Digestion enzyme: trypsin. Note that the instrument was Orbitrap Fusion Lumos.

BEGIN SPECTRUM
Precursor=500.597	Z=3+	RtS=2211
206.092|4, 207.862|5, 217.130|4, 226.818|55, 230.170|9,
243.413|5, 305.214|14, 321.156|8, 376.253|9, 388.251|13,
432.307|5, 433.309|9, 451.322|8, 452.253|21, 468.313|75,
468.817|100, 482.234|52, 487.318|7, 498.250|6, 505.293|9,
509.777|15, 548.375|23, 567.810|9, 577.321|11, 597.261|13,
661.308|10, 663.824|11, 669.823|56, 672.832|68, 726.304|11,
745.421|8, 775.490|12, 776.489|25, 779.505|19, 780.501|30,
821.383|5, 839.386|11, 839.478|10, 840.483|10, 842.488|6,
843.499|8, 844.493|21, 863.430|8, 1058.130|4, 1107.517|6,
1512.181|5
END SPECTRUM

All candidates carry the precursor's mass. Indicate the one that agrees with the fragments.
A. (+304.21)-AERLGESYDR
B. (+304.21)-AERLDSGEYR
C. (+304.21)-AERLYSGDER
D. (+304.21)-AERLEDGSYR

(+304.21)-AERLEDGSYR (D). Matching b and y ions: 5 for A, 5 for B, 5 for C and 8 for D.

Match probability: 0.99
Ions assigned:
| m/z | ion |
|---|---|
| 482.234 | y_4 |
| 597.261 | y_5 |
| 726.304 | y_6 |
| 839.386 | y_7 |
| 498.250 | y_8(2+) |
| 376.253 | b_1 |
| 505.293 | b_2 |
| 509.777 | b_6(2+) |
| 321.156 | y_2-NH3 |
| 821.383 | y_7-H2O |
| 305.214 | cleaved tag |